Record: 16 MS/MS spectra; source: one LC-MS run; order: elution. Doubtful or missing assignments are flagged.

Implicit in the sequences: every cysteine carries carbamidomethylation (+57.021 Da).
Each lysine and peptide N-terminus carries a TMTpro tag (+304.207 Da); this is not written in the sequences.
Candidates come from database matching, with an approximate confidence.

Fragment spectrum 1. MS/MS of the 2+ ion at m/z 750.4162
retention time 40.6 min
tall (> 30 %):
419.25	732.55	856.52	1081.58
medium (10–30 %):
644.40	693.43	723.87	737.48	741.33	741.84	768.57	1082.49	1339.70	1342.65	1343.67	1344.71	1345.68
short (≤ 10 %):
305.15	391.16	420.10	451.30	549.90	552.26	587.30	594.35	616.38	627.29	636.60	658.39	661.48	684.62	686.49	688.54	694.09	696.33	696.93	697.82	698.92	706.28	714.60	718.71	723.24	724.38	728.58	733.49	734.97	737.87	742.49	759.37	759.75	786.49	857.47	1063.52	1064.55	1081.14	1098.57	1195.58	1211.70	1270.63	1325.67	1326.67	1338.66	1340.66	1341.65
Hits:
1) NPQPTANAINR (prob. 0.99)
PTMs: only the fixed ones
Elemental formula: C57[13C]7H107N19[15N]2O20
Share of listed intensity explained: 39%
Marked peaks: b1 (419.25) | b1 13C (420.10) | y5 (587.30) | a3 (616.38) | b3-NH3 (627.29) | b3 (644.40) | y6 (658.39) | y7 (759.37) | y8 (856.52) | y8 13C (857.47) | y10-H2O (1063.52) | y10-NH3 (1064.55) | y10 (1081.58) | y10 13C (1082.49) | b8 (1098.57) | b9 (1211.70) | b10 (1325.67) | b10 13C (1326.67)

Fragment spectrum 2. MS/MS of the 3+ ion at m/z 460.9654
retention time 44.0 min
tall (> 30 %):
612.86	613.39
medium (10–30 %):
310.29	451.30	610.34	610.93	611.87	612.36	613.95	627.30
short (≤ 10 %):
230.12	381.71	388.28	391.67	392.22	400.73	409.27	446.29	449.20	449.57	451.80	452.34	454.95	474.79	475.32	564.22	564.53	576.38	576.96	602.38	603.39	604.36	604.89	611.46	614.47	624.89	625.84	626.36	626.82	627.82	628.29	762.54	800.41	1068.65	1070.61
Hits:
1) SARPTIK (prob. 0.45)
2) SARPTLK (prob. 0.45)
Mass alone cannot separate the I and L versions.
Marked peaks, taking the likeliest candidate: b3²⁺ (310.29) | y4²⁺ (381.71) | y1 (451.30) | precursor-H2O³⁺ (454.95) | b3-NH3 (602.38) | b3-NH3 13C (603.39) | y4 (762.54)

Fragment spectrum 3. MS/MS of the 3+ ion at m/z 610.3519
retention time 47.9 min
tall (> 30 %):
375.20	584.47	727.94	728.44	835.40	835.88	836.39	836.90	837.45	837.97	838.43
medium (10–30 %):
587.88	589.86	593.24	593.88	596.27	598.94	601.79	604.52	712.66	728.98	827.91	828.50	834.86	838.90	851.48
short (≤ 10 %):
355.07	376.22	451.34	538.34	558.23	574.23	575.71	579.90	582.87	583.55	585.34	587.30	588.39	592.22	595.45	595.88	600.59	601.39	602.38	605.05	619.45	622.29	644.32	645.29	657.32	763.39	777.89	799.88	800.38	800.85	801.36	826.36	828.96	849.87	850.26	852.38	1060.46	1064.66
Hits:
1) TYSPKPGDVTR (prob. 0.98)
PTMs: only the fixed ones
Elemental formula: C69[13C]14H135N17[15N]4O24
Share of listed intensity explained: 23%
Marked peaks: y3 (375.20) | y3 13C (376.22) | b5-H2O²⁺ (584.47) | y8²⁺ (587.30) | b5²⁺ (593.24) | precursor-H2O³⁺ (604.52) | y6 (644.32) | y6 13C (645.29) | y10²⁺ (712.66) | b8²⁺ (727.94) | b10²⁺ (827.91)

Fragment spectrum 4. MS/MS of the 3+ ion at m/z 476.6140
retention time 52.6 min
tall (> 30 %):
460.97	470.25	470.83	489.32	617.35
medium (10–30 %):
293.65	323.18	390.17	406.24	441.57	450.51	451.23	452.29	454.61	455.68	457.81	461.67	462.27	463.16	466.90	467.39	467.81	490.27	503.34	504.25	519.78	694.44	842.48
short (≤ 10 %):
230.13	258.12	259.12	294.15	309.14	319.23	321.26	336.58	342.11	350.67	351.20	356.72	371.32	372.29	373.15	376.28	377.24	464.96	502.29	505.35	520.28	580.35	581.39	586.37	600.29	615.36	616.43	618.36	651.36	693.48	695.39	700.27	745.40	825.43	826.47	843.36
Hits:
1) ALPPQNLNTR (prob. 0.99)
PTMs: only the fixed ones
Elemental formula: C56[13C]7H107N17[15N]2O18
Share of listed intensity explained: 42%
Marked peaks: y2-H2O (258.12) | y5²⁺ (309.14) | y3-H2O (372.29) | b1 (376.28) | y3 (390.17) | b5²⁺ (406.24) | b6²⁺ (463.16) | y8²⁺ (470.25) | b2 (489.32) | b2 13C (490.27) | y4 (503.34) | b7²⁺ (519.78) | b3 (586.37) | y5 (617.35) | y6 (745.40) | y7 (842.48) | y7 13C (843.36)

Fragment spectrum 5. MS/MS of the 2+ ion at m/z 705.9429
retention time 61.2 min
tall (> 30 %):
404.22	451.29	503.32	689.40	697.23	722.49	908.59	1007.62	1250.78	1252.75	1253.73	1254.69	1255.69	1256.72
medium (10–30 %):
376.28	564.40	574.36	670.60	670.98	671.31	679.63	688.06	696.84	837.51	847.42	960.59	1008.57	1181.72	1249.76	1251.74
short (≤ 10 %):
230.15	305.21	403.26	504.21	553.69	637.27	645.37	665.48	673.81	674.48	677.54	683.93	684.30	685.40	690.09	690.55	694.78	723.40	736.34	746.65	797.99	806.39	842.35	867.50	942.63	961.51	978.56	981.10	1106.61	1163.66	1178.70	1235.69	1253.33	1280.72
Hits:
1) VVADGTLK (prob. 0.99)
PTMs: only the fixed ones
Elemental formula: C51[13C]14H113N11[15N]4O18
Share of listed intensity explained: 55%
Marked peaks: a1 (376.28) | b1 (404.22) | y1 (451.29) | b2 (503.32) | b2 13C (504.21) | y2 (564.40) | b3 (574.36) | y3 (665.48) | b4-H2O (671.31) | b4 (689.40) | precursor-H2O²⁺ (697.23) | y4 (722.49) | y4 13C (723.40) | y5 (837.51) | b6 (847.42) | y6 (908.59) | b7-H2O (942.63) | b7 (960.59) | b7 13C (961.51) | y7 (1007.62) | y7 13C (1008.57)

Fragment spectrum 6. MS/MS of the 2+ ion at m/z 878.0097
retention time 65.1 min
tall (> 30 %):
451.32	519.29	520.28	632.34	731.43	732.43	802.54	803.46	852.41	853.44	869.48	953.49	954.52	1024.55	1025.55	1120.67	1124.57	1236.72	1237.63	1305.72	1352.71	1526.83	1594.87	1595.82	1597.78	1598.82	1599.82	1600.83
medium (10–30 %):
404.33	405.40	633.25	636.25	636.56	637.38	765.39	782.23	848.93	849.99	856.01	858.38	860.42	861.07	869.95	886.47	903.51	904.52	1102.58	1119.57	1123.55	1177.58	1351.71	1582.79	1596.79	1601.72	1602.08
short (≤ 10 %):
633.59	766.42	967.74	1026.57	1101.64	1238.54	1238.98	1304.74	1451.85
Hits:
1) VDLVATSEGQK (prob. 0.99)
PTMs: only the fixed ones
Elemental formula: C64[13C]14H133N15[15N]4O25
Share of listed intensity explained: 38%
Marked peaks: b1 (404.33) | b1 13C (405.40) | y1 (451.32) | b2 (519.29) | b3 (632.34) | b3 13C (633.25) | y3 (636.25) | b4 (731.43) | y4 (765.39) | y4 13C (766.42) | b5 (802.54) | y5 (852.41) | precursor-H2O²⁺ (869.48) | precursor-NH3²⁺ (869.95) | b6 (903.51) | b6 13C (904.52) | y6 (953.49) | y7 (1024.55) | b8-H2O (1101.64) | b8 (1119.57) | y8 (1123.55) | y9 (1236.72) | b10 (1304.74) | y10 (1351.71)

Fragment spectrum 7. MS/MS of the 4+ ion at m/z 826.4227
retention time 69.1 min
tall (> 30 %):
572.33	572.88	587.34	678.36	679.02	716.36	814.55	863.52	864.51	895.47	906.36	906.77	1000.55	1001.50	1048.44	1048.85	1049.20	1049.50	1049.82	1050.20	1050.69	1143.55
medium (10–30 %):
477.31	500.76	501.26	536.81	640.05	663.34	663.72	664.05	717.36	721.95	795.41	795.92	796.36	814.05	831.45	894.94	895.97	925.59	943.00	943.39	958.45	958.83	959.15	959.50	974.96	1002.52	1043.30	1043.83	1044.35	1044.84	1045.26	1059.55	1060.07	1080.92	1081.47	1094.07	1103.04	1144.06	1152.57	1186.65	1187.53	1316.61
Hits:
1) GDKYAPDSFAQQAESVHFEGVQQR (prob. 0.99)
PTMs: only the fixed ones
Elemental formula: C133[13C]14H222N36[15N]4O46
Share of listed intensity explained: 39%
Marked peaks: b2 (477.31) | y8²⁺ (500.76) | b4²⁺ (536.81) | b5²⁺ or y15³⁺ (572.33) | y5 (587.34) | b7²⁺ (678.36) | y6 (716.36) | y6 13C (717.36) | b8²⁺ (721.95) | b9²⁺ (795.41) | y7 (863.52) | y7 13C (864.51) | b11²⁺ (895.47) | b19³⁺ (906.36) | b12²⁺ (959.50) | y17²⁺ (974.96) | y8 (1000.55) | b14-H2O²⁺ (1050.20) | b15²⁺ (1103.04) | b16²⁺ (1152.57) | y10 (1186.65) | y10 13C (1187.53)

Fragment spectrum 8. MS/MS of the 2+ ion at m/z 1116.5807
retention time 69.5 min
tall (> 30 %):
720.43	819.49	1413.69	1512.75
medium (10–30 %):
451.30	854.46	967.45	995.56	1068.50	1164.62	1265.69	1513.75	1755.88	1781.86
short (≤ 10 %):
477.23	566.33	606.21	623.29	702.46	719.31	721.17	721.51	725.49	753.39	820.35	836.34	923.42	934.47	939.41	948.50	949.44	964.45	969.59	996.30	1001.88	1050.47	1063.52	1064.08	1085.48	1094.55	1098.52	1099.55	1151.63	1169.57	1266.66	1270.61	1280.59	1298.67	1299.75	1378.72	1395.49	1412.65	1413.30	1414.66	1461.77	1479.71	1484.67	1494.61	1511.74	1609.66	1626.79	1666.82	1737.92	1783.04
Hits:
1) GDEFTITTEDVPGDK (prob. 0.99)
PTMs: only the fixed ones
Elemental formula: C85[13C]14H156N18[15N]4O35
Share of listed intensity explained: 89%
Marked peaks: y1 (451.30) | b2 (477.23) | y2 (566.33) | b3 (606.21) | y3 (623.29) | y4-H2O (702.46) | y4 (720.43) | a4 (725.49) | b4 (753.39) | y5 (819.49) | y5 13C (820.35) | b5-H2O (836.34) | b5 (854.46) | y6 (934.47) | b6-H2O (949.44) | b6 (967.45) | b7-H2O (1050.47) | y7 (1063.52) | b7 (1068.50) | b8-H2O (1151.63) | y8 (1164.62) | b8 (1169.57) | y9 (1265.69) | y9 13C (1266.66) | a9 (1270.61) | b9-H2O (1280.59) | b9 (1298.67) | b9 13C (1299.75) | y10 (1378.72) | b10 (1413.69) | b10 13C (1414.66) | y11-H2O (1461.77) | y11 (1479.71) | a11 (1484.67) | b11 (1512.75) | b11 13C (1513.75) | y12 (1626.79) | b13 (1666.82) | y13-H2O (1737.92) | y13 (1755.88) | b14 (1781.86) | b14 13C (1783.04)

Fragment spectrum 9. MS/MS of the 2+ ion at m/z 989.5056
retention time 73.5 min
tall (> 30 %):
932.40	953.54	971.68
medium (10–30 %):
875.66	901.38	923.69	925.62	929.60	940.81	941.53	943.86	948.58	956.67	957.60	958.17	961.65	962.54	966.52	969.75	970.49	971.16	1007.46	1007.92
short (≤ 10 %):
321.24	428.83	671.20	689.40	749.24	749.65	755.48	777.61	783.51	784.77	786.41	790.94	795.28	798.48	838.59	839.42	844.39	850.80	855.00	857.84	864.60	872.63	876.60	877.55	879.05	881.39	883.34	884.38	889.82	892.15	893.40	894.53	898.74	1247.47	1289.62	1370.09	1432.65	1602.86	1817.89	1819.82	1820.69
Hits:
1) AGLGAEEIEDLGETGGR (prob. 0.90)
PTMs: only the fixed ones
Elemental formula: C76[13C]7H137N21[15N]2O32
Share of listed intensity explained: 8%
Marked peaks: y7-H2O (671.20) | y7 (689.40) | b7 (932.40) | b10 (1289.62) | y14 (1432.65) | y16 (1602.86)

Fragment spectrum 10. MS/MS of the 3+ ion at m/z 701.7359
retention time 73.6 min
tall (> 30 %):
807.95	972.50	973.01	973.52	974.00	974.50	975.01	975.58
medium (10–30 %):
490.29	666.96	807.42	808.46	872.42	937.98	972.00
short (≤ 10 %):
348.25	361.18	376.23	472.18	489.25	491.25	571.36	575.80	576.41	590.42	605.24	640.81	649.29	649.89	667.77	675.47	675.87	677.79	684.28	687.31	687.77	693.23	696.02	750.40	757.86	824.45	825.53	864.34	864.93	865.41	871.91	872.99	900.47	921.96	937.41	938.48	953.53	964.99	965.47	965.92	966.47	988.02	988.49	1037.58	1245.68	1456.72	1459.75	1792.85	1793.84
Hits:
1) AITYAELKDEVSR (prob. 0.99)
PTMs: only the fixed ones
Elemental formula: C81[13C]14H157N19[15N]4O29
Share of listed intensity explained: 16%
Marked peaks: a1 (348.25) | y3 (361.18) | b1 (376.23) | y4-H2O (472.18) | b2 (489.25) | y4 (490.29) | y4 13C (491.25) | y7²⁺ (575.80) | b3 (590.42) | y5 (605.24) | y9-H2O²⁺ (666.96) | y9²⁺ (675.87) | b9²⁺ (807.42) | b5 (824.45) | y12²⁺ (864.34) | b10²⁺ (872.42) | b6 (953.53) | b12²⁺ (965.47) | y6 (1037.58)

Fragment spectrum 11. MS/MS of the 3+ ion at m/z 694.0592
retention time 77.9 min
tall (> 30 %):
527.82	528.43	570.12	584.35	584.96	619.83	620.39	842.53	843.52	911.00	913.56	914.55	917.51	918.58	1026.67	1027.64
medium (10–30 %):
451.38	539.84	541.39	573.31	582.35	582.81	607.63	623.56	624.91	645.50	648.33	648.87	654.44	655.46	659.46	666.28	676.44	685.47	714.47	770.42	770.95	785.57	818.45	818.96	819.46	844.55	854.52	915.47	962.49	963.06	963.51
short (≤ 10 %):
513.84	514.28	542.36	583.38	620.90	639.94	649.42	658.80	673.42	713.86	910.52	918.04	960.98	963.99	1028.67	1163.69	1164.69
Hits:
1) AEAAGGGVHLAGMLPVVAR (prob. 0.99)
PTMs: only the fixed ones
Elemental formula: C85[13C]7H155N25[15N]2O25S
Share of listed intensity explained: 46%
Marked peaks: y10²⁺ (513.84) | b9²⁺ (527.82) | y5 (541.39) | y5 13C (542.36) | y11²⁺ (582.35) | b10²⁺ (584.35) | b11²⁺ (619.83) | b12²⁺ (648.33) | y6 (654.44) | y6 13C (655.46) | a5 (676.44) | b13²⁺ (713.86) | b14²⁺ (770.42) | y7 (785.57) | b7 (818.45) | b15²⁺ (818.96) | y8 (842.53) | y8 13C (843.52) | y9 (913.56) | b8 (917.51) | b17²⁺ (918.04) | y10 (1026.67) | y11 (1163.69)

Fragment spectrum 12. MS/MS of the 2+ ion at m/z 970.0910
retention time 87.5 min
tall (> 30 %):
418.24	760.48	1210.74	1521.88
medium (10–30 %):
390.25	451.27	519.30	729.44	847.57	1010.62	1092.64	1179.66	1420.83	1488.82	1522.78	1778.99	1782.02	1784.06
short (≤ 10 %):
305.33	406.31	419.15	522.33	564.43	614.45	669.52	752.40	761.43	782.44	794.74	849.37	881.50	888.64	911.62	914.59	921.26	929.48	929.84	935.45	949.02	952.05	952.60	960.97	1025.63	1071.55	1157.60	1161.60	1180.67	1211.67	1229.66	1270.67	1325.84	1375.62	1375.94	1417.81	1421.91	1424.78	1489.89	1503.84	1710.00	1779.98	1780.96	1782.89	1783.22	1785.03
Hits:
1) IPVDSIYSPVLK (prob. 0.99)
PTMs: only the fixed ones
Elemental formula: C79[13C]14H153N15[15N]4O24
Share of listed intensity explained: 67%
Marked peaks: a1 (390.25) | b1 (418.24) | b1 13C (419.15) | y1 (451.27) | y2 (564.43) | b3 (614.45) | b4 (729.44) | y11-H2O²⁺ (752.40) | y4 (760.48) | y5 (847.57) | b6-H2O (911.62) | b6 (929.48) | y6 (1010.62) | b7 (1092.64) | b8-H2O (1161.60) | b8 (1179.66) | b8 13C (1180.67) | y8 (1210.74) | y8 13C (1211.67) | y9 (1325.84) | y10 (1424.78) | b11 (1488.82) | b11 13C (1489.89) | y11-H2O (1503.84) | y11 (1521.88) | y11 13C (1522.78)

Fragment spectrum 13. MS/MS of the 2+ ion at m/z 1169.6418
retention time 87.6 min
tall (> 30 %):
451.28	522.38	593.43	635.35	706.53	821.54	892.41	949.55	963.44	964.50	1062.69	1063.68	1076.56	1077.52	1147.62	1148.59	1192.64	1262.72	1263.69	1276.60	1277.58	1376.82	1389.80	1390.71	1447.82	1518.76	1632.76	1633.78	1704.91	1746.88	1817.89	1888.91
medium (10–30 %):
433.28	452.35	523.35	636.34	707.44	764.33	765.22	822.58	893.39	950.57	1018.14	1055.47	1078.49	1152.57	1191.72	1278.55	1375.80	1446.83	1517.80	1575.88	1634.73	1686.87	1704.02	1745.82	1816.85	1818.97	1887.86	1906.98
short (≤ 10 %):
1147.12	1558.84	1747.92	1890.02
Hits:
1) QSDEQALAELQDLAAK (prob. 0.99)
PTMs: only the fixed ones
Elemental formula: C88[13C]14H170N22[15N]4O35
Share of listed intensity explained: 56%
Marked peaks: b1 (433.28) | y1 (451.28) | y1 13C (452.35) | y2 (522.38) | y2 13C (523.35) | y3 (593.43) | b3 (635.35) | b3 13C (636.34) | y4 (706.53) | y4 13C (707.44) | b4 (764.33) | b4 13C (765.22) | y5 (821.54) | y5 13C (822.58) | b5 (892.41) | b5 13C (893.39) | y6 (949.55) | y6 13C (950.57) | b6 (963.44) | b6 13C (964.50) | y7 (1062.69) | b7 (1076.56) | b7 13C (1077.52) | b8 (1147.62) | y8 (1191.72) | y9 (1262.72) | b9 (1276.60) | y10 (1375.80) | b10 (1389.80) | y11 (1446.83) | b11 (1517.80) | b12 (1632.76) | y13-NH3 (1686.87) | y13 (1704.02) | b13 (1745.82) | b14 (1816.85) | y14 (1818.97) | b15 (1887.86)

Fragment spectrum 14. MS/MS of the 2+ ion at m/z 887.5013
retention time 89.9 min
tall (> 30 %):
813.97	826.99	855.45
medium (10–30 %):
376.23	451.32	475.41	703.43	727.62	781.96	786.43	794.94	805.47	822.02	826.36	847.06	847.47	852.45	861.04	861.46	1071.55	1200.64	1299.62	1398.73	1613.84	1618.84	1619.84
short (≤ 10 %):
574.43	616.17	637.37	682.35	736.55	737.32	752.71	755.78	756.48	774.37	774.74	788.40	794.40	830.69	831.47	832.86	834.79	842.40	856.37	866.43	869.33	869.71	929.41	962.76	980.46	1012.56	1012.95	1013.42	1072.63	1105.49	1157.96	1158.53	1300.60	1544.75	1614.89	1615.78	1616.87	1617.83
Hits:
1) AVVEPAFWLGQPR (prob. 0.90)
PTMs: only the fixed ones
Elemental formula: C78[13C]7H129N19[15N]2O20
Share of listed intensity explained: 19%
Marked peaks: b1 (376.23) | b2 (475.41) | b3 (574.43) | b4 (703.43) | y6 (756.48) | y9 (1071.55) | y9 13C (1072.63) | y10 (1200.64) | y11 (1299.62) | y11 13C (1300.60) | y12 (1398.73)

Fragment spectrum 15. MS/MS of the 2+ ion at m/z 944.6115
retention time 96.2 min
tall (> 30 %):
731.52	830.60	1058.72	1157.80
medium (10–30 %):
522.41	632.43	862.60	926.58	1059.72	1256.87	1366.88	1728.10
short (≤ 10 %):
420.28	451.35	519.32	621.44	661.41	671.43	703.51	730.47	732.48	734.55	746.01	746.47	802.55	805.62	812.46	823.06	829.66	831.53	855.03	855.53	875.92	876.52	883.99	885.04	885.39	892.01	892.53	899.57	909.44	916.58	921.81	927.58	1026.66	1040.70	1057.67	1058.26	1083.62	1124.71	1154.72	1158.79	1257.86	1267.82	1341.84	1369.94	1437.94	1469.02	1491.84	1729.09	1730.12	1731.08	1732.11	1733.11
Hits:
1) DVLVVPVGALVAK (prob. 0.99)
PTMs: only the fixed ones
Elemental formula: C76[13C]14H156N16[15N]4O22
Share of listed intensity explained: 77%
Marked peaks: b1 (420.28) | y1 (451.35) | b2 (519.32) | y2 (522.41) | y3 (621.44) | b3 (632.43) | a4 (703.51) | b4 (731.52) | b4 13C (732.48) | y4 (734.55) | a5 (802.55) | y5 (805.62) | b5-H2O (812.46) | b5 (830.60) | b5 13C (831.53) | y6 (862.60) | b6 (927.58) | b7 (1026.66) | y8-H2O (1040.70) | y8 (1058.72) | y8 13C (1059.72) | b8 (1083.62) | b9 (1154.72) | y9 (1157.80) | y9 13C (1158.79) | y10 (1256.87) | y10 13C (1257.86) | b10 (1267.82) | b11 (1366.88) | y11 (1369.94) | b12 (1437.94) | y12 (1469.02)

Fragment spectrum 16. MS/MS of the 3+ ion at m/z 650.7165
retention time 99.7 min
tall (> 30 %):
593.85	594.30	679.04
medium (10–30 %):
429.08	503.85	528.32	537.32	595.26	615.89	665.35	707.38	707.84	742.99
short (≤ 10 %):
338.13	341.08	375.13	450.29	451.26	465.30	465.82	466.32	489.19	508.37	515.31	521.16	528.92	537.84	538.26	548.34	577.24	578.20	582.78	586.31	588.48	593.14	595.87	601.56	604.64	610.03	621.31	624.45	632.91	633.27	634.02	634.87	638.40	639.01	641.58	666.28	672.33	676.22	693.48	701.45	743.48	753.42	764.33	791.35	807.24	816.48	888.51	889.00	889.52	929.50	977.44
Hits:
1) VIALDLSGLVAGAQYR (prob. 0.99)
PTMs: only the fixed ones
Elemental formula: C82[13C]7H149N21[15N]2O25
Share of listed intensity explained: 60%
Marked peaks: y2 (338.13) | b8-H2O²⁺ (528.32) | y4 (537.32) | b3 (588.48) | b9²⁺ (593.85) | y5 (594.30) | y5 13C (595.26) | y6 (665.35) | y6 13C (666.28) | b11²⁺ (679.04) | b4 (701.45) | b12²⁺ (707.84) | b13²⁺ (742.99) | y7 (764.33) | b5 (816.48) | b6 (929.50)

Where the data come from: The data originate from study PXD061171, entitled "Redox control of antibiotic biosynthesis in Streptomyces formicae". Species of origin: Streptomyces formicae. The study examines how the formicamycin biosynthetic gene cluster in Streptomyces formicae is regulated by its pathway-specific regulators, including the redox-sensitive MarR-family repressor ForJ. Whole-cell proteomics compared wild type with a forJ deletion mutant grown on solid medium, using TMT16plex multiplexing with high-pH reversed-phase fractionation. The sample: material: whole-cell biomass; medium: SFM agar; time: 5 days growth. The digesting enzyme was trypsin. How were the spectra acquired? On Orbitrap Eclipse, using CID. Fragment tolerance: 0.5 m/z.